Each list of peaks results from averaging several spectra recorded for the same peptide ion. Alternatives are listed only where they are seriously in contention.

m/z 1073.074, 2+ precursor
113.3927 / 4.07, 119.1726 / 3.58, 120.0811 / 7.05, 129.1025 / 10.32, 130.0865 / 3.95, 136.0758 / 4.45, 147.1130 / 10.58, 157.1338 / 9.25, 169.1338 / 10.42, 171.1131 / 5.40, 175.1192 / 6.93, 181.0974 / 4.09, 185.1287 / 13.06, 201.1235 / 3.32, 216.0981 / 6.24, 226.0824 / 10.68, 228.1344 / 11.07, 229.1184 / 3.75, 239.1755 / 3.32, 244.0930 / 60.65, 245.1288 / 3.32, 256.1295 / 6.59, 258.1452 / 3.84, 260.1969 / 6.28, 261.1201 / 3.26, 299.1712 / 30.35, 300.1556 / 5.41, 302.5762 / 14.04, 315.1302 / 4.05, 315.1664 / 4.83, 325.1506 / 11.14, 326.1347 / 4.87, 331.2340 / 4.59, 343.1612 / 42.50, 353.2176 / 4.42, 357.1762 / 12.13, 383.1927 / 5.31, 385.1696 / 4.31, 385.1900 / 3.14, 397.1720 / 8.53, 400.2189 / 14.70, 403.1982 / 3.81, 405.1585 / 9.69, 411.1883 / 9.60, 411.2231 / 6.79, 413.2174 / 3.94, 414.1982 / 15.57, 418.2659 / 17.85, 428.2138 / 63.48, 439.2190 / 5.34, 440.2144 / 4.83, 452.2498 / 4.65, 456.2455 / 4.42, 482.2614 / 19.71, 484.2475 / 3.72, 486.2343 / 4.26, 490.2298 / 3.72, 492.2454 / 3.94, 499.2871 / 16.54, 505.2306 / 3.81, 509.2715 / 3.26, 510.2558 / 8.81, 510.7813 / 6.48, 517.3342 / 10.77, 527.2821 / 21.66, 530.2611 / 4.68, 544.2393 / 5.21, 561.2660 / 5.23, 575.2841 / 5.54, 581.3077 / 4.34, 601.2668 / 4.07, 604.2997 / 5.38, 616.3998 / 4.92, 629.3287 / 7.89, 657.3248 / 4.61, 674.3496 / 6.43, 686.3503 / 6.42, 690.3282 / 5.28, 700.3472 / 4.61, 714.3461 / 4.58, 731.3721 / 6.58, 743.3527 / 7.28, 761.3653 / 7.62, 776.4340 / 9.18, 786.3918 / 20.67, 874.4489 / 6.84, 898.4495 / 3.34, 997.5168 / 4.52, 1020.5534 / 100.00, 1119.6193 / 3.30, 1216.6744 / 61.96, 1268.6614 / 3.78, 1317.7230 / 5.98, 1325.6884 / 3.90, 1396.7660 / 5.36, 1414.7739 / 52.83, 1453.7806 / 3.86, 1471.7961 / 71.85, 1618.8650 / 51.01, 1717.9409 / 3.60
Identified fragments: y9 (1020.5534); y14 (1471.7961); b4 (428.2138); y11 (1216.6744); int. NE (244.0930); y13 (1414.7739); y15 (1618.8650); int. NEV (343.1612); b3 (299.1712); b5 (527.2821); y4 (418.2659); a5 (499.2871); a4 (400.2189); b2 (185.1287); int. LNE (357.1762); int. NEV-H2O (325.1506); int. LN (228.1344); y5 (517.3342); int. NE-H2O (226.0824); y1 (147.1130); y1-H2O (129.1025); int. PFC[Carbamidomethyl] (405.1585); b4-NH3 (411.1883); a2 (157.1338); y7 (776.4340); b5-NH3 (510.2558); F immonium (120.0811); int. GPT (256.1295); b7 (731.3721); b6 (674.3496); y2 (260.1969); int. NE-CO (216.0981); y12 (1317.7230); y13-H2O (1396.7660); int. PFC[Carbamidomethyl]VVS (690.3282); y6 (616.3998); b6-NH3 (657.3248); int. PVPFC[Carbamidomethyl]V (700.3472); y3 (331.2340); b7-NH3 (714.3461); int. LNEV (456.2455); y1-NH3 (130.0865); y14-H2O (1453.7806); int. VSA (258.1452); int. FGPT (403.1982); int. EV (229.1184); int. NEVF (490.2298); y16 (1717.9409); int. EV-CO (201.1235); int. PF (245.1288); y10 (1119.6193); b5-H2O (509.2715)
Candidate: ALNEVFGPTPVPFC[Carbamidomethyl]VVSALK
Confidence: very high, 99%
Mods: carbamidomethylation on C14 | Chemical formula: C100H157N23O27S | Calculated mass: 2144.1340 Da | Matched intensity: 75%

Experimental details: The biological source of the sample is Escherichia coli. Note that fragmentation was by HCD.